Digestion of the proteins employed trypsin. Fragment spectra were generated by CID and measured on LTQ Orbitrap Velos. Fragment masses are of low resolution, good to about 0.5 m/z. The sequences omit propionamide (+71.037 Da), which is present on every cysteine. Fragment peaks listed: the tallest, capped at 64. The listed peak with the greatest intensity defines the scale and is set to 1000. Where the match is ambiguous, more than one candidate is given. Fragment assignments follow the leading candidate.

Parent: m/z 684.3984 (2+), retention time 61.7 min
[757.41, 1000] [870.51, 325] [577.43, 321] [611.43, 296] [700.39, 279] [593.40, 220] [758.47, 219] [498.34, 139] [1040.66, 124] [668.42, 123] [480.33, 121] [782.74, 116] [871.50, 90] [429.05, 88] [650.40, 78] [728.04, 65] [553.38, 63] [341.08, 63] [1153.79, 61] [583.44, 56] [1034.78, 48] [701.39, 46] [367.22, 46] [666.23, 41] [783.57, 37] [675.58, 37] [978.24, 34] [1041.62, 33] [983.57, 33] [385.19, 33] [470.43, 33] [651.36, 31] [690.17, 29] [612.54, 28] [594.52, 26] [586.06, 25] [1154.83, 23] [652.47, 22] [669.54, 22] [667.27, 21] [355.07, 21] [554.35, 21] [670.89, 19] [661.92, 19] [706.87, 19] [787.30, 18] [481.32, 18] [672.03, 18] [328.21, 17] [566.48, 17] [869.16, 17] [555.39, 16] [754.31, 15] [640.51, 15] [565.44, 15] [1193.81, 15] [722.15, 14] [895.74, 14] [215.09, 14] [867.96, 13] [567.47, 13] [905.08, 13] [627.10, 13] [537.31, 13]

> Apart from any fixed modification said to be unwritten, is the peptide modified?
No, nothing to report.

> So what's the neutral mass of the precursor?
The neutral mass is 1366.782 Da, from (m/z − 1.00728) × 2.

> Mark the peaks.
700.39 (y6), 757.41 (y7 +G), 870.51 (y8 +I), 983.57 (y9 +L), 1040.66 (y10 +G), 1153.79 (y11 +I), 577.43 (y11(2+)), 385.19 (b4), 498.34 (b5 +L), 611.43 (b6 +I), 668.42 (b7 +G), 367.22 (b4-H2O), 480.33 (b5-H2O), 593.40 (b6-H2O), 650.40 (b7-H2O), 470.43 (a5), 583.44 (a6), 675.58 (p-H2O(2+)), 481.32 (b5-H2O 13C), 594.52 (b6-H2O 13C), 612.54 (b6 13C), 651.36 (b7-H2O 13C), 669.54 (b7 13C), 701.39 (y6 13C), 758.47 (y7 13C), 871.50 (y8 13C), 1041.62 (y10 13C), 1154.83 (y11 13C)

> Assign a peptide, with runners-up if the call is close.
TIIGLIGPEDALR, very strong, 99%

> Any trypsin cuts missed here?
None were missed.

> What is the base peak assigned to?
mz=757.41; ion=y7; description=the last 7 residues (GPEDALR), charge 1+